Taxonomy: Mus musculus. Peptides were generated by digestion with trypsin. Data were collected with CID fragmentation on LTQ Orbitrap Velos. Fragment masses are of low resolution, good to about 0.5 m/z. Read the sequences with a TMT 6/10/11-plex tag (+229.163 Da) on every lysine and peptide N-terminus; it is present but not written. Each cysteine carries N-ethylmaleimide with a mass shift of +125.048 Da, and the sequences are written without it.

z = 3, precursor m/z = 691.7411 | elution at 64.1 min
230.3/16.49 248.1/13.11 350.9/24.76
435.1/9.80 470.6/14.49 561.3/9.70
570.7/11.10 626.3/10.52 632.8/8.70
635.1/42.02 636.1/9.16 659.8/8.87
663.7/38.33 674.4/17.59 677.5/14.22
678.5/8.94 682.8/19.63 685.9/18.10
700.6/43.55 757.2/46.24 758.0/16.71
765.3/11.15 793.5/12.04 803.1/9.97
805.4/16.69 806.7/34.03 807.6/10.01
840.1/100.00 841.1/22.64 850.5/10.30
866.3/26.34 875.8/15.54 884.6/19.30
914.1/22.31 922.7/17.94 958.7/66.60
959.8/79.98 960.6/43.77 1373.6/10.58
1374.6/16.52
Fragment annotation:
- y5, 561.3
- y6 +L, 674.4
- y7 +M, 805.4
- y12, 1373.6
- y13^2 +K, 866.3
- b2^2 +LK, 350.9
- b4^2 +PA, 435.1
- b5^2 +A, 470.6
- b7^2 +CT, 635.1
- b9^2 +ML, 757.2
- b10^2 +V, 806.7
- b5-NH3, 922.7
- b12-H2O^2, 884.6
- b7-NH3^2 or b7-H2O^2, 626.3
- b2 or b8^2, 700.6
- precursor-H2O^3, 685.9
What it could be: {"LKPAACTMLVSSLR": 0.99}
Modified residues: only the fixed ones; Elemental formula: C86[13C]8H163N21[15N]2O24S2; Share of listed intensity explained: 38%; Measured neutral mass: 2072.201 Da